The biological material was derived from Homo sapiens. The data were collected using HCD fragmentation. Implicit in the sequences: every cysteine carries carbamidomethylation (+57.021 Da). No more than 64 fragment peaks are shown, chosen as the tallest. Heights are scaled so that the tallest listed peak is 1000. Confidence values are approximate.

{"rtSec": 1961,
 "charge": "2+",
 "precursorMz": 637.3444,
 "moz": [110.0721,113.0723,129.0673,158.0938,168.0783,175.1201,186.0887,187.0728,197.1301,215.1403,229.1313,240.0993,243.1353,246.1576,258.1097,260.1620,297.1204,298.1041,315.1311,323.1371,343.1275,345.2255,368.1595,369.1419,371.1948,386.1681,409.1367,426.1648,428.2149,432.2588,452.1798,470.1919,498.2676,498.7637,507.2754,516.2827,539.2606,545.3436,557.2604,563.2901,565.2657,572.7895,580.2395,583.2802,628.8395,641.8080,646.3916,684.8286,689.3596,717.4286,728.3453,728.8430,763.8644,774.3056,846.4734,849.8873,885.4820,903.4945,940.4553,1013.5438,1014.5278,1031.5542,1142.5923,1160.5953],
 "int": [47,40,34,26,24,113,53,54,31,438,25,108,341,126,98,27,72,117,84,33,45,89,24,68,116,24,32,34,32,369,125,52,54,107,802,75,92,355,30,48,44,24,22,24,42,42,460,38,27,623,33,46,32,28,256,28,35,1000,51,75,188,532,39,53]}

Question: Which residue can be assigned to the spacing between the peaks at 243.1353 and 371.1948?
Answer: Gap: 128.0595 | Match: glutamine (Q) | Residue mass: 128.0586

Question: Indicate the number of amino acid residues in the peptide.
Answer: 12 residues.

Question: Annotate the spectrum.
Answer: y1-NH3+ at 158.09 | y1+ at 175.12 | internal-QG at 186.09 | internal-GE at 187.07 | a2+ at 215.14 | y2-NH3+ at 229.13 | internal-EQ-H2O at 240.10 | b2+ at 243.14 | y2+ at 246.16 | internal-EQ at 258.11 | internal-EQG-H2O at 297.12 | internal-EQG at 315.13 | y3+ at 345.23 | b3+ at 371.19 | internal-QGEA at 386.17 | b4+ at 428.21 | y4+ at 432.26 | y10-H2O++ at 507.28 | y10++ at 516.28 | y5+ at 545.34 | b5+ at 557.26 | y6+ at 646.39 | y7+ at 717.43 | y8+ at 846.47 | y9-H2O+ at 885.48 | y9+ at 903.49 | y10-H2O+ at 1013.54 | y10-NH3+ at 1014.53 | y10+ at 1031.55 | y11-H2O+ at 1142.59 | y11+ at 1160.60

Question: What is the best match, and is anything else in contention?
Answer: LEQGEATLSVAR
Certainty: 0.99
Lower-ranked matches: nothing close

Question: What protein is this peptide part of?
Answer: Oxaloacetate tautomerase FAHD2B, mitochondrial (FAHD2B, Q6P2I3), residues 70 to 81; number of other genes with the same peptide: 1.

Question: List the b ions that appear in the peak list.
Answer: b2, b3, b4 and b5.

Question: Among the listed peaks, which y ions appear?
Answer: y1, y2, y3, y4, y5, y6, y7, y8, y9, y10 and y11.